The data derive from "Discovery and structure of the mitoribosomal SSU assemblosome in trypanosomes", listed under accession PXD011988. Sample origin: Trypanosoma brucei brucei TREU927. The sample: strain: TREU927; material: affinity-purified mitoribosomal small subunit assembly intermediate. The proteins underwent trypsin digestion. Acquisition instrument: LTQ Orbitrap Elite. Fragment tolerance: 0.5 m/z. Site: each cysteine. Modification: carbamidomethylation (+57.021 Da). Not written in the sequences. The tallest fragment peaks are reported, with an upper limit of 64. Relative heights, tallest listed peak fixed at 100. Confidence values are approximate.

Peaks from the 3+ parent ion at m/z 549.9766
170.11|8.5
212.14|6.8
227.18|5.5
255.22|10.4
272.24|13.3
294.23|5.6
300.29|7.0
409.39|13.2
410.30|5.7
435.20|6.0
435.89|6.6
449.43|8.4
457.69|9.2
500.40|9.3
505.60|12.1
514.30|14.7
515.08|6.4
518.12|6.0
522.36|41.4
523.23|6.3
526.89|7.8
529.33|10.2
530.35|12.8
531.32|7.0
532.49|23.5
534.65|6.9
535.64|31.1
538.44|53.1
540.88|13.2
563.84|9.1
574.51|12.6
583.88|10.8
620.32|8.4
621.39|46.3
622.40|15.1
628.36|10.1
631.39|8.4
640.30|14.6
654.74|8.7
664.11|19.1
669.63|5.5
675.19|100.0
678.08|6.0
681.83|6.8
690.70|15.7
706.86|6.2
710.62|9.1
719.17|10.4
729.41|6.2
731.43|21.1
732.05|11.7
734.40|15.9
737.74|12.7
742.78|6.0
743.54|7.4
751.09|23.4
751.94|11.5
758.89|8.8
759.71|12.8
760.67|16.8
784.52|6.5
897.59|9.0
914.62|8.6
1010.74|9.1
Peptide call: WLSREELIVLFDK
Certainty: 99%
Mods: none
Chemical formula: C78H122N18O21
Error: +2.9 ppm
Explained intensity: 38%
Bond coverage: 7 of 12
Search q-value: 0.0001
From protein: Uncharacterized protein (Tb11.03.0960, Q387N4)
Protein positions: 95-107
Measured neutral mass: 1646.908 Da
Order not fixed by the main ion series: R4-L7, F11-K13
Labelled peaks:
m/z 675.19: y11^2+
m/z 621.39: y5
m/z 522.36: y4
m/z 731.43: y12^2+
m/z 734.40: y6
m/z 622.40: y5 isotope
m/z 514.30: b8^2+
m/z 272.24: a2 or b4^2+
m/z 409.39: y3
m/z 457.69: b7^2+
m/z 563.84: b9^2+
m/z 914.62: b7
m/z 631.39: y10^2+
m/z 620.32: b10^2+
m/z 300.29: b2
m/z 523.23: y4 isotope